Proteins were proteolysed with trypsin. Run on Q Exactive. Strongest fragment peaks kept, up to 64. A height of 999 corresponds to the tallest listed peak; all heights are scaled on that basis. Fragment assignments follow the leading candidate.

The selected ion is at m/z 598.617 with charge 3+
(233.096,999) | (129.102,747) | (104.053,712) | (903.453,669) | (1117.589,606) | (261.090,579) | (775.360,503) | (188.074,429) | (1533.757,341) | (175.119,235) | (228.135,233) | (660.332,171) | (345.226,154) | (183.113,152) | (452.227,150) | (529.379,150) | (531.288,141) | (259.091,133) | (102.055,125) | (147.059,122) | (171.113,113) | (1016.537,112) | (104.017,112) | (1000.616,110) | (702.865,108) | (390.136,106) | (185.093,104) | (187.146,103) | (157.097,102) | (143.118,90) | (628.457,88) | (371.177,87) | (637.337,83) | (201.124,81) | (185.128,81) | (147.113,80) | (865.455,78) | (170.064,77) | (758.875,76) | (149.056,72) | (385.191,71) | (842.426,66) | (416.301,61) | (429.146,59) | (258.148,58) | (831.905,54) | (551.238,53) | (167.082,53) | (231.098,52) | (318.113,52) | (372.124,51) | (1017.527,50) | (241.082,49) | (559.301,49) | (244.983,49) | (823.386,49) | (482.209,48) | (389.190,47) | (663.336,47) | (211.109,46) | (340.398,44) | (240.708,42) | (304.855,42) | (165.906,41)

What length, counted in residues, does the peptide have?
A total of 16 residues.

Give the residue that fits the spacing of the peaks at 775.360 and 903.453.
The spacing comes out at 128.093. That corresponds to lysine (K), residue mass 128.095.

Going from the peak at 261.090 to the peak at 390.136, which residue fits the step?
For a gap of 129.046, the match is glutamate (E), with residue mass 129.043.

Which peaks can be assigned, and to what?
m/z 102.055: immonium E
m/z 104.053: immonium M
m/z 129.102: int. GV-CO
m/z 143.118: int. GL-CO
m/z 157.097: int. GV
m/z 171.113: int. GL
m/z 175.119: y1+
m/z 183.113: int. VT-H2O
m/z 201.124: int. VT
m/z 231.098: int. EE-CO
m/z 233.096: a2+
m/z 241.082: int. EE-H2O
m/z 258.148: int. GVT
m/z 259.091: int. EE
m/z 261.090: b2+
m/z 318.113: int. EMG
m/z 345.226: y3+
m/z 372.124: b3-H2O+
m/z 390.136: b3+
m/z 452.227: y8++
m/z 531.288: y5+
m/z 559.301: y10++
m/z 637.337: y12++
m/z 660.332: y6+
m/z 702.865: y13++
m/z 758.875: y14-NH3++
m/z 775.360: y7+
m/z 823.386: y15-NH3++
m/z 831.905: y15++
m/z 903.453: y8+
m/z 1016.537: y9+
m/z 1117.589: y10+
m/z 1533.757: y14+

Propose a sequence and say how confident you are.
1. MEEMGVTIKDEGEGLR 0.99